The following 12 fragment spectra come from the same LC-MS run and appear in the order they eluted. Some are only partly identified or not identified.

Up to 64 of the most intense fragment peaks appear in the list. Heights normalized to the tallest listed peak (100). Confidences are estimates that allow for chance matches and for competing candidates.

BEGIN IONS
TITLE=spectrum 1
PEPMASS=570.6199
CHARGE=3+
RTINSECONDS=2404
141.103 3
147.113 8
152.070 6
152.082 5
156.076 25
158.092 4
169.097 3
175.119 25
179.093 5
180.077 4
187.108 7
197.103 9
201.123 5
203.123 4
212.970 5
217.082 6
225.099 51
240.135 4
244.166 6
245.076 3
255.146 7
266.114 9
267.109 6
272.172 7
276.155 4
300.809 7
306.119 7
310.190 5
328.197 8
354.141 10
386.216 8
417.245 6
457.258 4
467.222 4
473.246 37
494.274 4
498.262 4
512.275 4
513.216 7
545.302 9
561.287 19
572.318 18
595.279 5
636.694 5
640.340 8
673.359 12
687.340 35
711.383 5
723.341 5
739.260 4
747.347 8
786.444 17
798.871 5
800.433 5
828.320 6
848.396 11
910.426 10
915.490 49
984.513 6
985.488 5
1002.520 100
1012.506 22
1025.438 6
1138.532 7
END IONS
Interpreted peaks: 175.119 y1 +R, 272.172 y2 +P, 386.216 y3 +N, 473.246 y4 +S, 572.318 y5 +V, 687.340 y6 +D, 800.433 y7 +L, 798.871 y13++, 910.426 b7, 1138.532 b9 +LD, 158.092 y1-NH3, 255.146 y2-NH3
Leading candidate: IKEH(+57.02)EESLDVSNPR (0.35); alternatively IK(+57.02)EHEESLDVSNPR (0.25); alternatively anything else (0.40)

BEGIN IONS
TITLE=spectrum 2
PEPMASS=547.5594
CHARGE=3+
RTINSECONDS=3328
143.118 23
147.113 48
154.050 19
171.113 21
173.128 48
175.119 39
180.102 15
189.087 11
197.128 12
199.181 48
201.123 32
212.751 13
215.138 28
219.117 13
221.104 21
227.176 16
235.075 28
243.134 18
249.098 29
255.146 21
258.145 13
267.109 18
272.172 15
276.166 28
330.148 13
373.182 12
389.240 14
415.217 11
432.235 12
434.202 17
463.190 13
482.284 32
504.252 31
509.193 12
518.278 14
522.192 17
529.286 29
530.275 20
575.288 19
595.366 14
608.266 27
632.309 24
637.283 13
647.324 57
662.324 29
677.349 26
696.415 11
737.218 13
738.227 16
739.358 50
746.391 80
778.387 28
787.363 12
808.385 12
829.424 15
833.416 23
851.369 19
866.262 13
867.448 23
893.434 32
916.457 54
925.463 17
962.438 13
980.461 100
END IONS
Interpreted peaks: 175.119 y1 +R, 504.252 y4 +NQS, 575.288 y5 +A, 662.324 y6 +S, 737.218 b6, 866.262 b7 +E, 373.182 y3-NH3, 249.098 b2-NH3
Leading candidate: HQAFEAELSANQSR plus an iron(III) ion in place of three protons (+52.911 Da), site not determined (0.40); alternatively anything else (0.60)

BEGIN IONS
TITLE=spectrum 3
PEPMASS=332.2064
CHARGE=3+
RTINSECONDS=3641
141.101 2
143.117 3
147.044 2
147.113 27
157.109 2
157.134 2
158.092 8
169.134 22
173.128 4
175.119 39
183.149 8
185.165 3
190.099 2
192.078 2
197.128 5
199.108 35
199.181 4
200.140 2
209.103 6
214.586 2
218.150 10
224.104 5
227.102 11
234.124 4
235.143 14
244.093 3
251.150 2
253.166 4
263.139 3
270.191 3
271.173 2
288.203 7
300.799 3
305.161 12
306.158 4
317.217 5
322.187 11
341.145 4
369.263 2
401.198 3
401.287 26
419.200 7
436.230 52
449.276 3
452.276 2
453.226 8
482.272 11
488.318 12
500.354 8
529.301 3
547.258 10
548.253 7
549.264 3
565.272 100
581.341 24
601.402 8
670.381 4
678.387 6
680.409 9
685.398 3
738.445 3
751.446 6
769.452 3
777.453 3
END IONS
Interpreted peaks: 147.113 y1 +K, 218.150 y2 +A, 317.217 y3 +V, 529.301 y5 +PD, 685.398 y6 +R, 449.276 y8++ +VI, 197.128 b2 +PV, 678.387 b6, 777.453 b7 +V, 200.140 y2-H2O, 169.134 a2
Leading candidate: PVIRPDVAK (0.90)
Calculated monoisotopic mass: 993.5971 Da | Precursor mass error: +0.3 ppm | Species: Rattus norvegicus

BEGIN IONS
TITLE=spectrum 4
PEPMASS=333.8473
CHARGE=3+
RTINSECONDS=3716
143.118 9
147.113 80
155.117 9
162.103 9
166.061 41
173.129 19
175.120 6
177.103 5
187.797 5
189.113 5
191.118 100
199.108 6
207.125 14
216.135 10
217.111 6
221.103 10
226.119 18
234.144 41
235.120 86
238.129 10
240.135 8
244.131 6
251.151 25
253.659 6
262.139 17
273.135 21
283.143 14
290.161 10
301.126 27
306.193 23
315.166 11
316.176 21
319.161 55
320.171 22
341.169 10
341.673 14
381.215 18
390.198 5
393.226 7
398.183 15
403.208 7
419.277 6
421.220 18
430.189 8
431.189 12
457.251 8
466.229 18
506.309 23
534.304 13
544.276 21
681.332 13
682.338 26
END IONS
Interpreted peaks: 147.113 y1 +K, 262.139 y2 +D, 319.161 y3 +G, 466.229 y4 +F, 290.161 y5++ +L, 320.171 b3 +S(-18.01)IH, 421.220 b4 +T, 534.304 b5 +L, 244.131 y2-H2O, 403.208 b4-H2O, 155.117 a2, 393.226 a4, 506.309 a5
Leading candidate: S(-18.01)IHTLFGDK (0.55); alternatively SIHT(-18.01)LFGDK (0.20); alternatively S(-18.01)LHTLFGDK (0.10); alternatively anything else (0.15)

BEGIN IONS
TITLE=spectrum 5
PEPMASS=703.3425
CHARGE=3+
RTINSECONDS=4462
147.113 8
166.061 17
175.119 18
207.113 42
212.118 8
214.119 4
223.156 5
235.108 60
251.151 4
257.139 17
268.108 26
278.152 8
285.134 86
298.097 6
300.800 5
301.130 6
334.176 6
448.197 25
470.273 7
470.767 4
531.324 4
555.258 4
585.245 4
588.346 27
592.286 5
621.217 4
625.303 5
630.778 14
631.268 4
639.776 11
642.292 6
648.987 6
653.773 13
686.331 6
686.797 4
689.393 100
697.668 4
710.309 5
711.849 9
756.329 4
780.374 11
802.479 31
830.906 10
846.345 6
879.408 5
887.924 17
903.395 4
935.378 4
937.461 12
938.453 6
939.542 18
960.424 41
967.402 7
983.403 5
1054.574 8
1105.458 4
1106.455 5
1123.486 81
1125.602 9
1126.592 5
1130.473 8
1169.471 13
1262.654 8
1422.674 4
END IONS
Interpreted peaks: 175.119 y1 +R, 531.324 y5, 588.346 y6 +G, 689.393 y7 +T, 802.479 y8 +I, 939.542 y9 +H, 470.273 y9++, 1054.574 y10 +D, 1125.602 y11 +A, 1262.654 y12 +H, 1422.674 y13 +C(+57.02), 711.849 y13++, 780.374 y14++ +H, 830.906 y15++ +T, 887.924 y16++ +N, 592.286 y16+++, 937.461 y17++ +V, 648.987 y18+++ +A, 235.108 b2 +YA, 334.176 b3 +V, 686.331 b6 +NTH, 846.345 b7 +C(+57.02), 983.403 b8 +H, 1169.471 b10 +AD, 585.245 b10++, 653.773 b11++ +H, 710.309 b12++ +I, 879.408 y16-NH3++, 207.113 a2, 697.668 precursor-NH3+++, 214.119 internal VN, 223.156 internal HI-CO, 251.151 internal HI, 298.097 internal HC(+57.02)
Leading candidate: YAVNTHC(+57.02)HADHITGSGVLR (0.99)
Calculated monoisotopic mass: 2107.0018 Da | Precursor mass error: +1.9 ppm | Species: Rattus norvegicus

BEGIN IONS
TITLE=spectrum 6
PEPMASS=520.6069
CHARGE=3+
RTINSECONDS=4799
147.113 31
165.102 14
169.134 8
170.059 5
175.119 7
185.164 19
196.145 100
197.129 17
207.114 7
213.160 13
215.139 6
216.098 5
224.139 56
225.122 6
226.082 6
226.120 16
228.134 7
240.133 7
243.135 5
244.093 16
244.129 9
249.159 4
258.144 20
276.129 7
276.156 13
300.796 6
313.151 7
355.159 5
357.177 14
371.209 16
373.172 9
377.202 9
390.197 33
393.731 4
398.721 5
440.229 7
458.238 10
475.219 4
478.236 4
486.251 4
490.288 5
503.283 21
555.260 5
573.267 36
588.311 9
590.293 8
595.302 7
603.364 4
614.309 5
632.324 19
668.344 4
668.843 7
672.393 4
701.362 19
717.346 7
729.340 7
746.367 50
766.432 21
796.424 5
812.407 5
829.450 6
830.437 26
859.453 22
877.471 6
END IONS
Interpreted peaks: -
Leading candidate: unidentified

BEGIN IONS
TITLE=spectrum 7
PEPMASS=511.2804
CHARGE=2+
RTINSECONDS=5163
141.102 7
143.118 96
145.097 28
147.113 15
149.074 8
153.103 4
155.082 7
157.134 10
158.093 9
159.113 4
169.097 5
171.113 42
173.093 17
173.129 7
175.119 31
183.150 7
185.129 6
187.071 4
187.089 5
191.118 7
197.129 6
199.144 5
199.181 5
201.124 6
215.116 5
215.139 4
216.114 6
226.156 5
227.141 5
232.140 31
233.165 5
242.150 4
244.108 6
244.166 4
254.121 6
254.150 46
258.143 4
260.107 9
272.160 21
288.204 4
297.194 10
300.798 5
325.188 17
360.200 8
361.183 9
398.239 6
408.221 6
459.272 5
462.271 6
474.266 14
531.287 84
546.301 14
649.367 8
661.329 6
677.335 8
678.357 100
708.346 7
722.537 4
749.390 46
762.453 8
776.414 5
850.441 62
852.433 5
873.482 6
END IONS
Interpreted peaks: 175.119 y1 +R, 232.140 y2 +G, 361.183 y3 +E, 474.266 y4 +L, 531.287 y5 +G, 678.357 y6 +F, 749.390 y7 +A, 850.441 y8 +T, 171.113 b2 +GI, 272.160 b3 +T, 158.093 y1-NH3, 215.116 y2-NH3, 661.329 y6-NH3, 153.103 b2-H2O, 254.150 b3-H2O, 325.188 b4-H2O, 143.118 a2, 244.166 a3, 145.097 internal TA-CO, 155.082 internal TA-H2O, 173.093 internal TA, 187.071 internal EG, 197.129 internal IT-H2O, 215.139 internal IT
Leading candidate: GITAFGLEGR isolated at M+1 (0.99)
Calculated monoisotopic mass: 1019.5400 Da | Species: Rattus norvegicus

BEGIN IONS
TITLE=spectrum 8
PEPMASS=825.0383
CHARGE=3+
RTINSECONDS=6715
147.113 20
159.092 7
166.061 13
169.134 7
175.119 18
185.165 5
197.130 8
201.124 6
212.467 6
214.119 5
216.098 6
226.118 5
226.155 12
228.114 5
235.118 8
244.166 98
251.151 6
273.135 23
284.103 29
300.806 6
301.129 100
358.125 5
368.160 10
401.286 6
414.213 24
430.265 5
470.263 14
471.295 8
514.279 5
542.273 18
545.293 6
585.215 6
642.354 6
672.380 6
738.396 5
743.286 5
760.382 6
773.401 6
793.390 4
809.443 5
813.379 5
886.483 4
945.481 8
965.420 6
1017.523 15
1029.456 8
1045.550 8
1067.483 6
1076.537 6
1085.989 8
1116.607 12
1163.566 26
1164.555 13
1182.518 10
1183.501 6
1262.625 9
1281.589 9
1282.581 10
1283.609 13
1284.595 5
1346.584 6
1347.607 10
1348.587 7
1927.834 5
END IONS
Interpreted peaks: 175.119 y1 +R, 672.380 y7, 945.481 y9 +C(+57.02)I, 1076.537 y10 +M, 1163.566 y11 +S, 1262.625 y12 +V, 235.118 b2 +HP, 159.092 immonium W
Leading candidate: HPDEM(+15.99)FWNHVSMC(+57.02)IVNGGGIR isolated at M+1 (0.70); alternatively HPDEMFW(+15.99)NHVSMC(+57.02)IVNGGGIR isolated at M+1 (0.10); alternatively anything else (0.20)
Species: Rattus norvegicus

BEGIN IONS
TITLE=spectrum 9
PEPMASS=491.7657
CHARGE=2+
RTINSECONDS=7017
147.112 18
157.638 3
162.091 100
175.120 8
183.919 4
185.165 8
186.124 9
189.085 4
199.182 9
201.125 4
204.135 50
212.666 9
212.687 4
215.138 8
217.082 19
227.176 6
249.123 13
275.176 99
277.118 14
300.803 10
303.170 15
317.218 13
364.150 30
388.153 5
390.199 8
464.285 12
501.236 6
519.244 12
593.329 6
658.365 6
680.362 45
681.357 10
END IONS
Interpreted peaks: 147.112 y1 +K, 204.135 y2 +G, 317.218 y3 +L, 464.285 y4 +F, 593.329 y5 +E, 680.362 y6 +S, 303.170 b2 +(+26.02)-LY, 390.199 b3 +S, 519.244 b4 +E, 186.124 y2-H2O, 501.236 b4-H2O, 275.176 a2, 189.085 internal SE-CO, 217.082 internal SE, 249.123 internal EF-CO, 277.118 internal EF, 364.150 internal SEF
Leading candidate: (+26.02)-LYSEFLGK (0.65); alternatively (+26.02)-IYSEFLGK (0.20)

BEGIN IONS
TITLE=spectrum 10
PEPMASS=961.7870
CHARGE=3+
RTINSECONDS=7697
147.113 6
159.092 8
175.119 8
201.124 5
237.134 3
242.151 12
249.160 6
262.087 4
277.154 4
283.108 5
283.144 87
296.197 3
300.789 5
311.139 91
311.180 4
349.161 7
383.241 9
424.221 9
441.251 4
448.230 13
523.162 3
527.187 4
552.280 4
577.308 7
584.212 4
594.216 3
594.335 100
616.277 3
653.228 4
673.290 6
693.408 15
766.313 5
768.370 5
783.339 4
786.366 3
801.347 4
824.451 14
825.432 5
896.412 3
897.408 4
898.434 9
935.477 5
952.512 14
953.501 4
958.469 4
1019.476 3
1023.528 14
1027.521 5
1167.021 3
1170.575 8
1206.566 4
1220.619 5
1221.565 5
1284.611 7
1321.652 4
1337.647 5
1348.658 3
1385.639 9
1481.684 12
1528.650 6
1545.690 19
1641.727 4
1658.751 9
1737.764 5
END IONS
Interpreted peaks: 147.113 y1 +K, 383.241 y3 +HV, 594.335 y5 +PN, 693.408 y6 +V, 824.451 y7 +M, 952.512 y8 +Q, 1023.528 y9 +A, 1170.575 y10 +M(+15.99), 1284.611 y11 +N, 1545.690 y13 +C(+57.02)T, 1658.751 y14 +I, 958.469 y17++ +GSL, 311.139 b2 +FY, 424.221 b3 +I, 552.280 b4 +Q, 1337.647 b12, 577.308 y5-NH3, 935.477 y8-NH3, 1220.619 y11-CH4SO, 1528.650 y13-NH3, 1641.727 y14-NH3, 1221.565 y22-NH3++, 1206.566 b11-H2O, 283.144 a2, 201.124 internal SL, 237.134 internal HV, 242.151 internal IQ, 249.160 internal YI-CO, 262.087 internal C(+57.02)T, 277.154 internal YI, 349.161 internal PNH, 448.230 internal VPNH, 523.162 internal C(+57.02)TNM(+15.99), 159.092 immonium W
Leading candidate: FYIQGGDWGSLIC(+57.02)TNM(+15.99)AQMVPNHVK isolated at M+1 (0.99)
Calculated monoisotopic mass: 2881.3350 Da | Species: Rattus norvegicus

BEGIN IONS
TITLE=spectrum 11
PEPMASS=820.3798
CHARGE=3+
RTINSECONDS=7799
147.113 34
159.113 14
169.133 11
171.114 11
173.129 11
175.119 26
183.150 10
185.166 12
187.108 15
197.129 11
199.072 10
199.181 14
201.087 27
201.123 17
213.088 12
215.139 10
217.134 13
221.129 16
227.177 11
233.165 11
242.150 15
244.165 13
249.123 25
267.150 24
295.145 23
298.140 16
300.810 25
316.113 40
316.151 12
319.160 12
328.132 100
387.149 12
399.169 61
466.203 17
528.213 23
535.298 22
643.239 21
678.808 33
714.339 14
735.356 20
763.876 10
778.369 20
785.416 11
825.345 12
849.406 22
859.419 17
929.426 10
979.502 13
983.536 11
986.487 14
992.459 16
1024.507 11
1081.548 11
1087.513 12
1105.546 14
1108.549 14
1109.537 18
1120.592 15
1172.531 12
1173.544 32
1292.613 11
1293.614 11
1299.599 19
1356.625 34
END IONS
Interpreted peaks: 147.113 y1 +K, 319.160 y3 +GD, 466.203 y4 +M(+15.99), 778.369 y7 +IQA, 849.406 y8 +A, 986.487 y9 +H, 1087.513 y10 +T, 1299.599 y12 +PD, 1356.625 y13 +G, 678.808 y13++, 735.356 y14++ +I, 859.419 y16++ +TF, 328.132 b3 +C(+39.99)LA, 399.169 b4 +A, 528.213 b5 +E, 643.239 b6 +D, 785.416 y8-CH4SO, 825.345 b8-H2O, 298.140 internal DVT-H2O, 316.113 internal AED, 316.151 internal DVT, 387.149 internal AAED
Leading candidate: C(+39.99)LAAEDVTFIGPDTHAIQAM(+15.99)GDK (0.70); alternatively anything else (0.30)

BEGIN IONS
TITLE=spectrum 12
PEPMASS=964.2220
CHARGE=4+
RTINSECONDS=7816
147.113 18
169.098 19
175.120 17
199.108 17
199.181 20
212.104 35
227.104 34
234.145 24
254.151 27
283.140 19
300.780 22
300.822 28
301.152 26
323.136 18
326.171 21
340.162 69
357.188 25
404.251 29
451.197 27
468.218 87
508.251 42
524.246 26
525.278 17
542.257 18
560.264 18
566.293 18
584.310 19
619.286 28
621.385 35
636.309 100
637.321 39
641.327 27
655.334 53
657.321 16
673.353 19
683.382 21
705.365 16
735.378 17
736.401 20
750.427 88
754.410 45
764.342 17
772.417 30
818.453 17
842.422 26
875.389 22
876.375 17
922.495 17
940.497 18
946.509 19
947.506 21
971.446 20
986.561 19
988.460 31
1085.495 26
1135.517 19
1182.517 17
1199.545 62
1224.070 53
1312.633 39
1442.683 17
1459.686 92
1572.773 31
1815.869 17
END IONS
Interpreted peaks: 147.113 y1 +K, 234.145 y2 +S, 404.251 y4 +AV, 842.422 y7 +WHD, 971.446 y8 +E, 1085.495 y9 +N, 1199.545 y10 +N, 1312.633 y11 +I, 1459.686 y12 +F, 1572.773 y13 +I, 1224.070 y20++, 673.353 b8, 772.417 b9 +V, 940.497 b11 +PA, 1182.517 y10-NH3, 1442.683 y12-NH3, 254.151 b3-H2O, 584.310 b7-H2O, 655.334 b8-H2O, 754.410 b9-H2O, 922.495 b11-H2O, 283.140 internal APN, 301.152 internal SAAA, 326.171 internal PEV, 340.162 internal PNQ, 468.218 internal PNQQ, 508.251 internal PAPNQ, 636.309 internal PAPNQQ
Leading candidate: LSAAATSAVPAPNQQPEVFC(+57.02)NQIFINNEWHDAVSK (0.90)
Calculated monoisotopic mass: 3852.8530 Da | Precursor mass error: +1.5 ppm | Species: Rattus norvegicus

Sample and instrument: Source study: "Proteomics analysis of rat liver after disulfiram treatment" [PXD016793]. The sample was sourced from Rattus norvegicus. Experimental condition: strain: Sprague-Dawley; material: liver; treatment: disulfiram; dose: 100 mg/kg body weight; medium: standard diet; time: 12 weeks. Proteins were cut into peptides with trypsin. The measurements used Q Exactive as the mass spectrometer and HCD for fragmentation.